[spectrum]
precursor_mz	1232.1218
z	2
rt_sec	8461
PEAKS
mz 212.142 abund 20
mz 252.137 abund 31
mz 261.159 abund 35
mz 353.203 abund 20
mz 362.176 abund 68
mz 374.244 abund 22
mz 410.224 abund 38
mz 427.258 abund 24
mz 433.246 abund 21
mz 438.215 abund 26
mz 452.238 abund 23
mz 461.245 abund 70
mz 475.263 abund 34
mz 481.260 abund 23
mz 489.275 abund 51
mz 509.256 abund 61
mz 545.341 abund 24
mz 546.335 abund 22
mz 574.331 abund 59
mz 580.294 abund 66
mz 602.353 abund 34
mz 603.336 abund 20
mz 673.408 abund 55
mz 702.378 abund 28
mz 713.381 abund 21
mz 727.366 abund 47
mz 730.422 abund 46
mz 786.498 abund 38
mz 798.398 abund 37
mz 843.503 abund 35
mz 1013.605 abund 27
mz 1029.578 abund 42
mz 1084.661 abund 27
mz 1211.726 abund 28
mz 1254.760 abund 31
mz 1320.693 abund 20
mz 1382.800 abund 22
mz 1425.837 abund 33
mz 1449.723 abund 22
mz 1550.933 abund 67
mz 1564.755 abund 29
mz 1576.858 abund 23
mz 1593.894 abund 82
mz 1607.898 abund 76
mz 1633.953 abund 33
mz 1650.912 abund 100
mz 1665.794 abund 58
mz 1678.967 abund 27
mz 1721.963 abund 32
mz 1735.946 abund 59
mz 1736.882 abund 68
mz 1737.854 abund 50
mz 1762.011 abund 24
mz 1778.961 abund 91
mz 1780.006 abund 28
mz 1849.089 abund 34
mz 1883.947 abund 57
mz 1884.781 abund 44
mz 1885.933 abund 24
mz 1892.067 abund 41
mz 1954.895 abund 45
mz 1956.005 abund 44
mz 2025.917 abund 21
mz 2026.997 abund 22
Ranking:
1. GPPWAAFATDEYQWLQIDLNK, 99%
Elemental formula: C116H163N27O33
Calculated monoisotopic mass: 2462.1907 Da
Share of listed intensity explained: 34%
Cleavages seen: 16 of 20
Species: Homo sapiens
Measured neutral mass: 2462.229 Da
Specificity: one end was not made by the enzyme
Fragment annotation: y2 +NK at 261.159 | y3 +L at 374.244 | y4 +D at 489.275 | y5 +I at 602.353 | y6 +Q at 730.422 | y7 +L at 843.503 | y8 +W at 1029.578 | y10 +YQ at 1320.693 | y11 +E at 1449.723 | y12 +D at 1564.755 | y13 +T at 1665.794 | y14 +A at 1736.882 | y15 +F at 1883.947 | b3 +GPP at 252.137 | b4 +W at 438.215 | b5 +A at 509.256 | b6 +A at 580.294 | b7 +F at 727.366 | b8 +A at 798.398 | y6-NH3 at 713.381 | a4 at 410.224 | a5 at 481.260

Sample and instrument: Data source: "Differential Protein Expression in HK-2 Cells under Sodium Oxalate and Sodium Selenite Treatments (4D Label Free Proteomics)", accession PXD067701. Sampled organism(s): Homo sapiens. The sample: strain: HK-2; material: cells. The enzyme used for digestion was trypsin. The instrument was Q Exactive, and the fragmentation method was HCD.